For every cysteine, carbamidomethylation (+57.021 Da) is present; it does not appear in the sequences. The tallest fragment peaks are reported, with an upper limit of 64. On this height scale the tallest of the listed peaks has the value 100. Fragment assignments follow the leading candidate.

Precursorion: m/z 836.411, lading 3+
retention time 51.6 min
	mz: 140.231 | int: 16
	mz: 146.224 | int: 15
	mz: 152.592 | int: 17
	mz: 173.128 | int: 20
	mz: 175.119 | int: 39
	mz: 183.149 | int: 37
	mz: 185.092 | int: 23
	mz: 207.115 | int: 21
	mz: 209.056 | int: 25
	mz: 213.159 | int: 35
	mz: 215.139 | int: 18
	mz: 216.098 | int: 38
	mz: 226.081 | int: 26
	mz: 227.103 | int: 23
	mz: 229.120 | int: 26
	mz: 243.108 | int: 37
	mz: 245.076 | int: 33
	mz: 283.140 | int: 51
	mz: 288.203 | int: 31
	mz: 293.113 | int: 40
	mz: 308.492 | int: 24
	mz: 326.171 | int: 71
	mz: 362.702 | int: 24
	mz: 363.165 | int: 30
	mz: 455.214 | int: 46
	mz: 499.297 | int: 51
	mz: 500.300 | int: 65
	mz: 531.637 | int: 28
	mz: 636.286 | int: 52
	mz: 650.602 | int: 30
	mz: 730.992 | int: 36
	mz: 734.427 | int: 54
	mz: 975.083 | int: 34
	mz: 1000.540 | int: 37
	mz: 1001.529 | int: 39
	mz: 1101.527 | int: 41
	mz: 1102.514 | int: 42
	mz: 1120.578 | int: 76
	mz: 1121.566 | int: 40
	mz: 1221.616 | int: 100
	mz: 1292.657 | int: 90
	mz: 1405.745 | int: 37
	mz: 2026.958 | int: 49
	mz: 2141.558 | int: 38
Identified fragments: 175.119: y1; 288.203: y2; 734.427: y6; 1120.578: y10; 1221.616: y11; 1292.657: y12; 1405.745: y13; 243.108: b2; 226.081: b2-NH3; 1101.527: b21-H2O^2; 283.140: QPG internal; 363.165: QSF internal
Plausible peptides:
  NQPGQSFQSQLATGAEEGKNFLR 90%
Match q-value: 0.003
Protein's organism: Madurella mycetomatis
Precursor neutral mass: 2506.211 Da
Cleavage: one end was not made by the enzyme
Residues whose order the peaks leave open: N1-Q2, P3-Q10, G14-E17, G18-F21

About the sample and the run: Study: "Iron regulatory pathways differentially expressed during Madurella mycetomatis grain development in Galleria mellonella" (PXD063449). Sample from Madurella mycetomatis. Sample conditions: strain: MM55; material: mycelia; treatment: iron limitation; time: 7 days; medium: iron-deplete yeast nitrogen base with glucose and glutamine, pH 6.5; extract: SDS lysate, FASP tryptic digest. The digesting enzyme was trypsin. Measured on Q Exactive (HCD).